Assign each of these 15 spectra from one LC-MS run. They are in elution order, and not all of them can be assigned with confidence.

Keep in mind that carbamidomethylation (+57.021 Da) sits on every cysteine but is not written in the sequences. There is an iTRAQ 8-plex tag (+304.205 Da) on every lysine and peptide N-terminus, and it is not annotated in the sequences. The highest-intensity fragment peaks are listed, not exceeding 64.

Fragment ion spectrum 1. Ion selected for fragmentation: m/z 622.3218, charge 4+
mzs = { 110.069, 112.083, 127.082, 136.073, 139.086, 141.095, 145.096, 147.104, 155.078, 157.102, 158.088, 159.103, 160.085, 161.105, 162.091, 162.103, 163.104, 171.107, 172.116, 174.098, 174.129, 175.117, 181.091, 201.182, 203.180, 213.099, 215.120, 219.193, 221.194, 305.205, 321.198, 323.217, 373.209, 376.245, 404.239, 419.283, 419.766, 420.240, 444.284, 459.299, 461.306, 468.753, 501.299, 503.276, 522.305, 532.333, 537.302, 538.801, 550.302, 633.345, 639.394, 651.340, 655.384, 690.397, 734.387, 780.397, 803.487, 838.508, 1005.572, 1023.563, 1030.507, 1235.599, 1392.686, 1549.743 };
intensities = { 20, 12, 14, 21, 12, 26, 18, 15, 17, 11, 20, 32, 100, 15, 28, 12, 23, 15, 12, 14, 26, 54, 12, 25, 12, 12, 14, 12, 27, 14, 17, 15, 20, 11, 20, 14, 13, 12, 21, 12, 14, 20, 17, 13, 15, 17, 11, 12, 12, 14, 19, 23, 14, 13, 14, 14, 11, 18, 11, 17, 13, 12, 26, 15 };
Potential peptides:
#1 RGPGYTSAPTEEERESFLR	90%
Calculated mass: 2485.2504 Da; Intensity explained: 22%; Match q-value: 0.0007; Taxon: Mus musculus; Measured neutral mass: 2485.258 Da
Peaks accounted for: 175.12 -> y1, 1392.69 -> y11, 651.34 -> y5, 136.07 -> imm. Y, 468.75 -> y7^2, 501.30 -> b2-NH3, 1023.56 -> b7, 522.31 -> y4, 461.31 -> b1, 633.35 -> y5-H2O, 655.38 -> b4-NH3, 503.28 -> b7-H2O^2, 538.80 -> b8-H2O^2

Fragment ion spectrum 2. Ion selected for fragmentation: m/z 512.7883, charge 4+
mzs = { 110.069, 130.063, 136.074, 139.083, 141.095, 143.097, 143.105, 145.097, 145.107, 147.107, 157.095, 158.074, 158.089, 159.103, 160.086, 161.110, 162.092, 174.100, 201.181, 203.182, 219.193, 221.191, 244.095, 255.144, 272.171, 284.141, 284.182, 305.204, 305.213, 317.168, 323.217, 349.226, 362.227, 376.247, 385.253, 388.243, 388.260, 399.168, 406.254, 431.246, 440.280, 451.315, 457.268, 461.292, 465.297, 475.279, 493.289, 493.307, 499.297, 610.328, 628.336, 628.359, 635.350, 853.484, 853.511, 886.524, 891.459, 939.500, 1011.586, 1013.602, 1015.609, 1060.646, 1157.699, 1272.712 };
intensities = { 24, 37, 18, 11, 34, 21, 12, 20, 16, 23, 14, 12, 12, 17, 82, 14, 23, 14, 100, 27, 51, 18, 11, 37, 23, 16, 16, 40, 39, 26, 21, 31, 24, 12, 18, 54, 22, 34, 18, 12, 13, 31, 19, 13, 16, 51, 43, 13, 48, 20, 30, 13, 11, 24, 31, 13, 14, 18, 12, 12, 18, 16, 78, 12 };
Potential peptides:
#1 TSPWDPKENLPR	99%
Calculated mass: 2047.1312 Da; Intensity explained: 30%; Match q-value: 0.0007; Taxon: Mus musculus; Measured neutral mass: 2047.124 Da
Peaks accounted for: 1157.70 -> y7, 475.28 -> b2-H2O, 499.30 -> y4, 493.29 -> b2, 305.21 -> whole tag, 255.14 -> y2-NH3, 628.34 -> y5, 272.17 -> y2, 610.33 -> y5-H2O, 385.25 -> y3, 406.25 -> b1, 1060.65 -> y6, 465.30 -> a2, 891.46 -> b5, 886.52 -> internal PKENL, 158.09 -> y1-NH3, 1272.71 -> y8

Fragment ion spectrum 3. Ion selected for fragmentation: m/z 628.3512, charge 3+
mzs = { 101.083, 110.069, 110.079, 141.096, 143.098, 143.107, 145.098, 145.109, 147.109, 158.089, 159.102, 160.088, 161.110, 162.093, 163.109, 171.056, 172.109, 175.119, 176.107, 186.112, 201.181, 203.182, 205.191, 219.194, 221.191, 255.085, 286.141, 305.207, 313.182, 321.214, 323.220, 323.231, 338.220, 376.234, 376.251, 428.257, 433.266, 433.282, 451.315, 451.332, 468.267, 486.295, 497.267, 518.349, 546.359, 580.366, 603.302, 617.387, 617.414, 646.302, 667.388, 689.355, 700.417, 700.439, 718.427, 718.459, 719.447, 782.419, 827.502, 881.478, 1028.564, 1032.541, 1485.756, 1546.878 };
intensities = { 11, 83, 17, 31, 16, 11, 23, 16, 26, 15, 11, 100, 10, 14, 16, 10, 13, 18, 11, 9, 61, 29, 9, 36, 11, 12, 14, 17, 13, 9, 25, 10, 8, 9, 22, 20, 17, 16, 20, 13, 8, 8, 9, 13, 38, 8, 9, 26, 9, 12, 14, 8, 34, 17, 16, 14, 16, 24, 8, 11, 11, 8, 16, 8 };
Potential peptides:
#1 AGIATHFVDSEK	99%
Calculated mass: 1882.0410 Da; Intensity explained: 28%; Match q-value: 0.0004; Taxon: Mus musculus; Measured neutral mass: 1882.032 Da
Peaks accounted for: 110.07 -> imm. H, 546.36 -> b3, 617.39 -> b4, 782.42 -> y4, 376.25 -> b1, 428.26 -> b6^2, 451.32 -> y1, 433.27 -> b2, 700.44 -> b5-H2O, 718.43 -> b5, 667.39 -> y3, 1028.56 -> y6, 881.48 -> y5, 580.37 -> y2

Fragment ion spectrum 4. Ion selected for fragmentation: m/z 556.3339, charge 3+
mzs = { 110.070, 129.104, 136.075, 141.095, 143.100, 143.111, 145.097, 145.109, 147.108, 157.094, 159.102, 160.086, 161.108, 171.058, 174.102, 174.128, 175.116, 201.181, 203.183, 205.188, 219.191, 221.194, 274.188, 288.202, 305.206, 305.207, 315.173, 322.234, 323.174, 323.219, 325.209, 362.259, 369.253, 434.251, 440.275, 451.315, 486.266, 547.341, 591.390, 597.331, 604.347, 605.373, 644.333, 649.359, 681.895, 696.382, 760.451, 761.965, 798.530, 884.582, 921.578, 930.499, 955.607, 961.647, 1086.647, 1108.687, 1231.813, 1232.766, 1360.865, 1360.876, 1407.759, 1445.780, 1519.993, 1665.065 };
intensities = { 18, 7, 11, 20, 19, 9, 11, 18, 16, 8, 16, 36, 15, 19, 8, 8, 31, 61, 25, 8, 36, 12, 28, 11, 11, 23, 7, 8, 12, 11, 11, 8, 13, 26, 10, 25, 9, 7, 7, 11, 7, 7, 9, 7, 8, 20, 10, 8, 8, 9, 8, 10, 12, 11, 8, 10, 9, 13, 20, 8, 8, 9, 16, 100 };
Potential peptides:
#1 KEELAEALR	50%
#2 KLEEDRLR	15%
#3 ELEKVDAVR	10%
The fragments do not clearly separate these candidates.
Measured neutral mass: 1665.980 Da
Peaks accounted for, taking the likeliest candidate: 175.12 -> y1, 369.25 -> b1^2, 288.20 -> y2, 1108.69 -> b4, 930.50 -> y8, 681.90 -> b7-NH3^2

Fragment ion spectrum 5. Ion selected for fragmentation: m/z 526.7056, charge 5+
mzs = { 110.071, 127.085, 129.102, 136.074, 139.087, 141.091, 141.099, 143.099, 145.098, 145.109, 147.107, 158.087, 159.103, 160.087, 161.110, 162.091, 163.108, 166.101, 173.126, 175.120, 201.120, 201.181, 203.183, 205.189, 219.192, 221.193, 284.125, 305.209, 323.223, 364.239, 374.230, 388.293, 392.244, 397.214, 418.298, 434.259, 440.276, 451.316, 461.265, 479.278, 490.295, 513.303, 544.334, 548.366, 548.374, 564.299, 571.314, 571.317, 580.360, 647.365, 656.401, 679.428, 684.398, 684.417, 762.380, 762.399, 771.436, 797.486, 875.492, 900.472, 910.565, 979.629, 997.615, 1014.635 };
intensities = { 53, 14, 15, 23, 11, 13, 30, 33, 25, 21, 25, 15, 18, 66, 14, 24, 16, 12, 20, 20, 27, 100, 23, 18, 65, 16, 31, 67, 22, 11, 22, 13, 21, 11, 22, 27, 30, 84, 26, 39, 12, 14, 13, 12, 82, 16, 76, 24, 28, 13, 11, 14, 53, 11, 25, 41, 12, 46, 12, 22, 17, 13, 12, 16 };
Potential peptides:
#1 SSPADLVTVTDQKVEK	99%
Calculated mass: 2628.5102 Da; Intensity explained: 15%; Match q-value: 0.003; Taxon: Mus musculus; Measured neutral mass: 2628.492 Da
Peaks accounted for: 451.32 -> y1, 762.40 -> b5, 479.28 -> b2, 580.36 -> y2, 461.27 -> b2-H2O, 392.24 -> b1, 679.43 -> y3, 647.37 -> b4

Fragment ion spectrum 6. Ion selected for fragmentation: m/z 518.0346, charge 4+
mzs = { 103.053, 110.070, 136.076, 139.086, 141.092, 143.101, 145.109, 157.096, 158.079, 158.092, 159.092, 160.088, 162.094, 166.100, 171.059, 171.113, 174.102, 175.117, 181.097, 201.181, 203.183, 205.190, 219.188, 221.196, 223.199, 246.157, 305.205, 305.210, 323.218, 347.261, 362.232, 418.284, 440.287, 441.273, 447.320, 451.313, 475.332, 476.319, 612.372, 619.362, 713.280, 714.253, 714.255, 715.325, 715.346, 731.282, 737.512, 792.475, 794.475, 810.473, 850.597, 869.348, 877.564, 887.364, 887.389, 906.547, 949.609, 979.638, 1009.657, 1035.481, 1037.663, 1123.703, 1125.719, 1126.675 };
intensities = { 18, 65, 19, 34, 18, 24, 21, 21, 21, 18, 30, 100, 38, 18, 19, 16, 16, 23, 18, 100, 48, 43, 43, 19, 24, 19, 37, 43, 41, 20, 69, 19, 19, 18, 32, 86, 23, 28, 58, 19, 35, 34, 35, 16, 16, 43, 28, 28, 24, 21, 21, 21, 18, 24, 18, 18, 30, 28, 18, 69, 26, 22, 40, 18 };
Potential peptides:
#1 KIEFPMPNEEAR	90%
Calculated mass: 2068.1237 Da; Intensity explained: 13%; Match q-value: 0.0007; Taxon: Mus musculus; Measured neutral mass: 2068.109 Da
Peaks accounted for: 612.37 -> b5^2, 305.21 -> whole tag, 979.64 -> b3, 737.51 -> b1, 175.12 -> y1, 850.60 -> b2, 246.16 -> y2, 158.09 -> y1-NH3, 715.35 -> y6

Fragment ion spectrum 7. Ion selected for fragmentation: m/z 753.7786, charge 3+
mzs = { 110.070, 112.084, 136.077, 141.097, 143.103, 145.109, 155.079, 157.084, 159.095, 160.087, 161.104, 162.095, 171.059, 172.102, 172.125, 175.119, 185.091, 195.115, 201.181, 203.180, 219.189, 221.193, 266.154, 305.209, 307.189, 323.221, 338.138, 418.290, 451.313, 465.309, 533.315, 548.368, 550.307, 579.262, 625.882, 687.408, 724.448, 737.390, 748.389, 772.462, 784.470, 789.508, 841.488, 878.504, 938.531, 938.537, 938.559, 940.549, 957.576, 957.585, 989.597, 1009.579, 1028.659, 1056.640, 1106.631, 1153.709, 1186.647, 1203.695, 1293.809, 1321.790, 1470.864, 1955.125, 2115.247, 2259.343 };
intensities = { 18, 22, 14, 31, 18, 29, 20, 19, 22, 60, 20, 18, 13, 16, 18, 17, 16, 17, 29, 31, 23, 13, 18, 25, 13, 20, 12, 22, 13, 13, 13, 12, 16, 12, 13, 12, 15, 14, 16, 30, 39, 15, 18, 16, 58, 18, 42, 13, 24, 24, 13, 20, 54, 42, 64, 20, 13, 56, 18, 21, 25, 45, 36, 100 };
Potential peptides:
#1 LQSRPAVPPAPGPGQLTLR	99%
Calculated mass: 2258.3166 Da; Intensity explained: 34%; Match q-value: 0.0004; Taxon: Mus musculus; Measured neutral mass: 2258.314 Da
Peaks accounted for: 1106.63 -> y11, 1203.70 -> y12, 1955.13 -> b17-NH3, 1056.64 -> b7, 784.47 -> y7, 772.46 -> b4-NH3, 1470.86 -> y15, 957.58 -> b6, 418.29 -> b1, 1321.79 -> b10, 1009.58 -> y10, 1153.71 -> b8, 841.49 -> y8, 938.54 -> y9, 175.12 -> y1, 625.88 -> b9^2, 1186.65 -> y12-NH3, 940.55 -> b6-NH3, 307.19 -> y5-NH3^2, 687.41 -> y6

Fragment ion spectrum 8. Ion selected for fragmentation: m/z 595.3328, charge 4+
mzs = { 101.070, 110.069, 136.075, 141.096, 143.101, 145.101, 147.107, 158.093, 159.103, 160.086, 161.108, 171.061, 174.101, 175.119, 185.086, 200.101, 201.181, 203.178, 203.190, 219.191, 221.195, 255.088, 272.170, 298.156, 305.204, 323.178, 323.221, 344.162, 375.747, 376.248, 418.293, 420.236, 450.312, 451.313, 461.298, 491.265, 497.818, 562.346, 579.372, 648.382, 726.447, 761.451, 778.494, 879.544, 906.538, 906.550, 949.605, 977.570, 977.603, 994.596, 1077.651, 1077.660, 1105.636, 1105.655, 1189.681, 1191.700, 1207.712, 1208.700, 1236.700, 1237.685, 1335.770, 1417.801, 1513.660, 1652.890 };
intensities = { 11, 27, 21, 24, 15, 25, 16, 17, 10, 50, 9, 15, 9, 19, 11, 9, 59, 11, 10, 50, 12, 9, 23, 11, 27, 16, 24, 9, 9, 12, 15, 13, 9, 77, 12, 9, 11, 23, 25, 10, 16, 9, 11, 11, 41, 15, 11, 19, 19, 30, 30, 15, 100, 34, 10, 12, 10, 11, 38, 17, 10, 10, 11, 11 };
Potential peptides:
#1 RFGIQAQMVTTDFQK	99%
Calculated mass: 2377.3038 Da; Intensity explained: 33%; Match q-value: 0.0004; Taxon: Mus musculus; Measured neutral mass: 2377.302 Da
Peaks accounted for: 1105.64 -> b7, 451.31 -> y1, 1236.70 -> b8, 1077.65 -> a7, 579.37 -> y2, 562.35 -> y2-NH3, 977.57 -> b6, 726.45 -> y3, 906.55 -> b5, 1652.89 -> b12, 1208.70 -> a8, 101.07 -> imm. Q, 778.49 -> b4, 1335.77 -> b9, 648.38 -> b3-NH3, 761.45 -> b4-NH3

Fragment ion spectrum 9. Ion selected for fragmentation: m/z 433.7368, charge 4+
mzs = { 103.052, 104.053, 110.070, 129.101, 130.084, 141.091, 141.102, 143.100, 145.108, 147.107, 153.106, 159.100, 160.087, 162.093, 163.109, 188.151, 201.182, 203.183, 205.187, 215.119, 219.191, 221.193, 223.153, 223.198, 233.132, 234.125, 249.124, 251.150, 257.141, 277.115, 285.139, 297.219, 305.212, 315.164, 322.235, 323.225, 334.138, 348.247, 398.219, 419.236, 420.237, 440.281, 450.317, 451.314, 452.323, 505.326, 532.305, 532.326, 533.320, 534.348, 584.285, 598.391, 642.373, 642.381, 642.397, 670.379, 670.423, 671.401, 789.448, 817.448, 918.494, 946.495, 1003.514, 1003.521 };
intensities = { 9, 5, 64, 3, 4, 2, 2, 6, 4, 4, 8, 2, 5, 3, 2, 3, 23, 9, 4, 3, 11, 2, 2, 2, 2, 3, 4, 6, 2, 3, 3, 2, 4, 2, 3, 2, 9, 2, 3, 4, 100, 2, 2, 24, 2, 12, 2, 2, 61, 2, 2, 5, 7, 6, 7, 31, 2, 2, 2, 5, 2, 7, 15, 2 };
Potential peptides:
#1 DLHFEGMFK	99%
Calculated mass: 1730.9275 Da; Intensity explained: 68%; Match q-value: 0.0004; Taxon: Mus musculus; Measured neutral mass: 1730.918 Da
Peaks accounted for: 420.24 -> b1, 110.07 -> imm. H, 533.32 -> b2, 670.38 -> b3, 451.31 -> y1, 1003.51 -> b6, 505.33 -> a2, 334.14 -> internal FEG, 946.50 -> b5, 642.38 -> a3, 251.15 -> internal LH, 104.05 -> imm. M, 598.39 -> y2, 817.45 -> b4, 305.21 -> whole tag, 249.12 -> internal FE-CO, 277.12 -> internal FE, 398.22 -> internal LHF, 223.15 -> internal LH-CO, 789.45 -> a4, 918.49 -> a5

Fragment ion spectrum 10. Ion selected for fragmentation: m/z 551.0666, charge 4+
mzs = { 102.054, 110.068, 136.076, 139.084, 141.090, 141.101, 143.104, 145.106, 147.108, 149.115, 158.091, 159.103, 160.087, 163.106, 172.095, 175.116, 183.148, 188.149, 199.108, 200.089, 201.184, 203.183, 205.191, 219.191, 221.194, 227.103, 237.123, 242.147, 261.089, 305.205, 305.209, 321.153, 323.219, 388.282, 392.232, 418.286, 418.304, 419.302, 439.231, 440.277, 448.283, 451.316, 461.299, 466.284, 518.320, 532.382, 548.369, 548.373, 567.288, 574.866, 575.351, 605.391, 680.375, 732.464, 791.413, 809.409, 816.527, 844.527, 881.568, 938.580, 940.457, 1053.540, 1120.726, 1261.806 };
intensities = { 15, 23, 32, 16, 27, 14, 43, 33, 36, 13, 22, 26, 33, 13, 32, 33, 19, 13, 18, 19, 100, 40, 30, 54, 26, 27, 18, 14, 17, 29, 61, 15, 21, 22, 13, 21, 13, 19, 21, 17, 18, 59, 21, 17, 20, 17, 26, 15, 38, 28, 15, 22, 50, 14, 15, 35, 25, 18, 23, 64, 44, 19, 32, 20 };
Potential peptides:
#1 SGKGPILMELQTYR	99%
Calculated mass: 2200.2499 Da; Intensity explained: 29%; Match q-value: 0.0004; Taxon: Mus musculus; Measured neutral mass: 2200.237 Da
Peaks accounted for: 938.58 -> b4, 680.38 -> y5, 940.46 -> y7, 567.29 -> y4, 809.41 -> y6, 175.12 -> y1, 136.08 -> imm. Y, 574.87 -> b6^2, 881.57 -> b3, 158.09 -> y1-NH3, 439.23 -> y3, 1261.81 -> b7, 518.32 -> b5^2, 1053.54 -> y8, 102.05 -> imm. E, 791.41 -> y6-H2O, 321.15 -> y2-NH3

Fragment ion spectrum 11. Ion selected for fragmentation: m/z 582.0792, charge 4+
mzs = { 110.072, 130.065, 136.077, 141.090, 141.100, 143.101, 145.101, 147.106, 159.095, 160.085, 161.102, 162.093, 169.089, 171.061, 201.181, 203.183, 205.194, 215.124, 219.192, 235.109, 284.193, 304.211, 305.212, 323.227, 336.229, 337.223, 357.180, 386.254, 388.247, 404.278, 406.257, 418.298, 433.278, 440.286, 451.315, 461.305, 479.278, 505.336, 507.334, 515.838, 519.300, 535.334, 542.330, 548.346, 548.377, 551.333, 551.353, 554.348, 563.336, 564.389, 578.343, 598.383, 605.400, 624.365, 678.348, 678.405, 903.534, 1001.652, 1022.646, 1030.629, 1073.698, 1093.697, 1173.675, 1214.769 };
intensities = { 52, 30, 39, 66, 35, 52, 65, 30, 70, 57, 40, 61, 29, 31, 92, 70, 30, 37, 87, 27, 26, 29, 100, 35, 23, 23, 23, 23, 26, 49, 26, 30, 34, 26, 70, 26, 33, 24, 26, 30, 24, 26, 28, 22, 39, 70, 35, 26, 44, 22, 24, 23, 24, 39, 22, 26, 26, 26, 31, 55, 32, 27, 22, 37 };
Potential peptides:
#1 RINTLQAIWMMDPK	90%
Calculated mass: 2324.2958 Da; Intensity explained: 17%; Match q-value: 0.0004; Taxon: Mus musculus; Measured neutral mass: 2324.288 Da
Peaks accounted for: 305.21 -> whole tag, 551.33 -> b7^2, 451.32 -> y1, 1030.63 -> b6, 548.38 -> y2, 1214.77 -> b8, 542.33 -> b7-H2O^2, 461.31 -> b1

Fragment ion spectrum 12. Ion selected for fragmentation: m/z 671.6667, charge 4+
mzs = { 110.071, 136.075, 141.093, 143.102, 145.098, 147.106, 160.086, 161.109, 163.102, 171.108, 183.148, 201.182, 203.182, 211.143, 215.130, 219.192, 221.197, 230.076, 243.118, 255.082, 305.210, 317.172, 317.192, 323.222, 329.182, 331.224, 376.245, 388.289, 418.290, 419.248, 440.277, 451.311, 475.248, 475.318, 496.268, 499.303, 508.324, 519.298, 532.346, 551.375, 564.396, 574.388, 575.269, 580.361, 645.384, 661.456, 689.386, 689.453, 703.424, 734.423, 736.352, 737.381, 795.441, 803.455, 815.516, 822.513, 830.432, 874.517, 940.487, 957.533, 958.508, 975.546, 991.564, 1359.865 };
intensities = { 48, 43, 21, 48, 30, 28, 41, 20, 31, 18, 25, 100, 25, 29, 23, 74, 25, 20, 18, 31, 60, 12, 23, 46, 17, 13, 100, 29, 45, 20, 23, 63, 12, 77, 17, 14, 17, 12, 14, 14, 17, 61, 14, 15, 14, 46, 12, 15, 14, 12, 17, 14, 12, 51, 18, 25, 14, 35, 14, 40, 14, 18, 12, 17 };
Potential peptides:
#1 AVVNDATIFKLELPLK	99%
Calculated mass: 2682.6452 Da; Intensity explained: 30%; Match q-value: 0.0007; Taxon: Mus musculus; Measured neutral mass: 2682.638 Da
Peaks accounted for: 376.25 -> b1, 475.32 -> b2, 451.31 -> y1, 574.39 -> b3, 305.21 -> whole tag, 803.46 -> b5, 661.46 -> y3, 957.53 -> b7-H2O, 975.55 -> b7, 564.40 -> y2, 958.51 -> b7-NH3

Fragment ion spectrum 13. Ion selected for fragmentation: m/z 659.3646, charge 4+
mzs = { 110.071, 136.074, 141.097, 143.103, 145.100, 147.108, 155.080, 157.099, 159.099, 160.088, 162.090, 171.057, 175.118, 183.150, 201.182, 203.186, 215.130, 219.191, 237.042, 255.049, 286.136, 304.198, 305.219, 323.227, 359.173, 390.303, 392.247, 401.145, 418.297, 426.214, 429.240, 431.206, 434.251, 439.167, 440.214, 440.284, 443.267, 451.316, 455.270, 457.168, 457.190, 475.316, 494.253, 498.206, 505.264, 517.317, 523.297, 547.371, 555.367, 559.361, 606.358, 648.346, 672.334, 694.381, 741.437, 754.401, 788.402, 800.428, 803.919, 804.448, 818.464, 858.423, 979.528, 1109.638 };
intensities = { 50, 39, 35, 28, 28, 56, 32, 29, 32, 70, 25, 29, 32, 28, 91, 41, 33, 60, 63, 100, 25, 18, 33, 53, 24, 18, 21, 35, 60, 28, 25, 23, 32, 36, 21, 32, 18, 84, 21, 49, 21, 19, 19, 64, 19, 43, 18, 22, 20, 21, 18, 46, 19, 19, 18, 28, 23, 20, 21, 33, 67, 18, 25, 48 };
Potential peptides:
#1 SMPGKPPGMDPIGIMASALR	90%
Calculated mass: 2633.4317 Da; Intensity explained: 19%; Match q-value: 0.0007; Taxon: Mus musculus; Measured neutral mass: 2633.429 Da
Peaks accounted for: 818.46 -> y8, 1109.64 -> b5, 648.35 -> y6, 517.32 -> y5, 215.13 -> y4-NH3^2, 175.12 -> y1, 754.40 -> y15-H2O^2, 979.53 -> y16^2, 429.24 -> y4-NH3, 392.25 -> b1, 803.92 -> b10^2, 800.43 -> y8-H2O, 505.26 -> b2-H2O

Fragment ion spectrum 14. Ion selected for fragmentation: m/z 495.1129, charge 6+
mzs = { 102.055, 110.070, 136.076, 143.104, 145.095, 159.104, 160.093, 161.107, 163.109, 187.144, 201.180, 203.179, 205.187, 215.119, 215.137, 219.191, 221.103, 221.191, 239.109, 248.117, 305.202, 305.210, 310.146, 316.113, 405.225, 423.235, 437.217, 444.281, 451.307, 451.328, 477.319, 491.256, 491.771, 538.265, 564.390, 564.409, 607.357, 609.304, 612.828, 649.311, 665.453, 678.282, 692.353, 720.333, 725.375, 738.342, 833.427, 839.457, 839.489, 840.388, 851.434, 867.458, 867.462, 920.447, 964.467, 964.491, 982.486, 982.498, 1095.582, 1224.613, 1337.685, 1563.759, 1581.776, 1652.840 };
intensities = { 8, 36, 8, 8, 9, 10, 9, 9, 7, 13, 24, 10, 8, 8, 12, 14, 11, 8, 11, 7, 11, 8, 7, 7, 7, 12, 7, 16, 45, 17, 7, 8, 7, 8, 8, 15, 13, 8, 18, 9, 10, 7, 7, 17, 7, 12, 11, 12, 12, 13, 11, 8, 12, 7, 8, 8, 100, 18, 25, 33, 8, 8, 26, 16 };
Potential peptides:
#1 RYNEDLELEDAIHTAILTLK	90%
Calculated mass: 2964.6382 Da; Intensity explained: 40%; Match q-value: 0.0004; Taxon: Mus musculus; Measured neutral mass: 2964.634 Da
Peaks accounted for: 982.49 -> b5, 110.07 -> imm. H, 1224.61 -> b7, 1581.78 -> b10, 1095.58 -> b6, 564.41 -> y2, 607.36 -> b2-NH3, 423.24 -> internal AIHT, 867.46 -> b4, 665.45 -> y3, 102.06 -> imm. E, 964.47 -> b5-H2O, 136.08 -> imm. Y, 1337.69 -> b8, 1563.76 -> b10-H2O, 725.38 -> b9-NH3^2, 316.11 -> internal EDA, 437.22 -> internal DAIH, 692.35 -> b15^3

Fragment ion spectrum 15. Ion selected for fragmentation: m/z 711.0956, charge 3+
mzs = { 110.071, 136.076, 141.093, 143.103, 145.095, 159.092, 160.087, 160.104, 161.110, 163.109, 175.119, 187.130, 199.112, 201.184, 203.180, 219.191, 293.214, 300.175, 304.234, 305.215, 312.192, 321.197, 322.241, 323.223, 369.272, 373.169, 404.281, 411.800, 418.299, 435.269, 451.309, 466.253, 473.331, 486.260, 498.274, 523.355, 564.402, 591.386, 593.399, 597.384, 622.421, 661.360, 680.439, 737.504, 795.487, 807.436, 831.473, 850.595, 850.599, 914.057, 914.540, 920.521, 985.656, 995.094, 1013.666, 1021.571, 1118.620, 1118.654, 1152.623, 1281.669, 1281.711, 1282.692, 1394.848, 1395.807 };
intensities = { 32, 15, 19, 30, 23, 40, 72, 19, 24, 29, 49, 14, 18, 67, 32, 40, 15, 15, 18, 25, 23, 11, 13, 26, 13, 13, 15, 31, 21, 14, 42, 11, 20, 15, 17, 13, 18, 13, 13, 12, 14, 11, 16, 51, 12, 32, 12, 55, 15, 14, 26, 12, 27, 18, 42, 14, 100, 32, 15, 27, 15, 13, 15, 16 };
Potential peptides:
#1 KIYPTIWWLFR	99%
Calculated mass: 2130.2604 Da; Intensity explained: 33%; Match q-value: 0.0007; Measured neutral mass: 2130.265 Da
Peaks accounted for: 1118.62 -> y8, 737.50 -> b1, 175.12 -> y1, 1013.67 -> b3, 159.09 -> imm. W, 807.44 -> y5, 985.66 -> a3, 1281.67 -> y9, 305.22 -> whole tag, 312.19 -> internal PTI, 498.27 -> internal PTIW, 136.08 -> imm. Y, 850.60 -> b2, 435.27 -> y3, 1021.57 -> y7, 597.38 -> b5-H2O^2, 920.52 -> y6

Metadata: The sample was prepared from Mus musculus. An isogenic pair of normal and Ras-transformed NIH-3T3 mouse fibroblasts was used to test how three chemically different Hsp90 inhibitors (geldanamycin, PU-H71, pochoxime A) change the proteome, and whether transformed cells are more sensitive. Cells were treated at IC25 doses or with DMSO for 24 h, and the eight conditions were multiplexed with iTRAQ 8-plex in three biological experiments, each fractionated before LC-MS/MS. Cell pellets after 24 h inhibitor or DMSO treatment; tryptic digestion, iTRAQ 8-plex labelling, peptide fractionation, LC-MS/MS on TripleTOF 5600, quantification with ProteinPilot. Experimental condition: material: cultured fibroblast cells; time: 24 h treatment; medium: DMEM with 10% fetal bovine serum; mixed in run: normal NIH-3T3 and Ras-transformed NIH-3T3 cells treated with vehicle (DMSO), geldanamycin, PU-H71 or pochoxime A. Protease for the digest: trypsin. The mass spectrometer was TripleTOF 5600.